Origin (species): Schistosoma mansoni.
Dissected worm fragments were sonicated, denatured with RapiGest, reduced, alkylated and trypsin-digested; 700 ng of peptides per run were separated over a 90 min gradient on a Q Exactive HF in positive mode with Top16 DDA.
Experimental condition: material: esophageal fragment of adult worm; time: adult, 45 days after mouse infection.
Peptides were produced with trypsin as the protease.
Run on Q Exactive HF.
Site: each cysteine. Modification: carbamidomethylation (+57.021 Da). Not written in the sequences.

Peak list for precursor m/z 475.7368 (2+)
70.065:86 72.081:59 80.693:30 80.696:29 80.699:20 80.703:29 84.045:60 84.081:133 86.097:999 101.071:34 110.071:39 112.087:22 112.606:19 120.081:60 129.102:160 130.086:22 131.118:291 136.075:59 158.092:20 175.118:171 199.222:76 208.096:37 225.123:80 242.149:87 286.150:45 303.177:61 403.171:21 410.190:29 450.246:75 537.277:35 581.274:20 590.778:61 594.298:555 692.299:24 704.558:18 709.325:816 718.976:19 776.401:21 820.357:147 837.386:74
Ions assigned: 86.097 is Imm-L/I; 709.325 is y6; 594.298 is y5; 175.118 is y1; 820.357 is y7-NH3; 242.149 is b2; 225.123 is b2-NH3; 450.246 is y3; 837.386 is y7; 303.177 is y2; 84.045 is Imm-Q-NH3; 120.081 is Imm-F; 286.150 is y2-NH3; 537.277 is y4; 101.071 is Imm-Q; 410.190 is y7-H2O²⁺; 692.299 is y6-NH3; 112.087 is Imm-R-NH3; 158.092 is y1-NH3
Putative peptide: LQDGSFQR
Posterior probability: 0.99
Modified residues: none | Chemical formula: C40H63N13O14 | Matched intensity: 73% | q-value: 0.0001 | Stretches of unproven order: none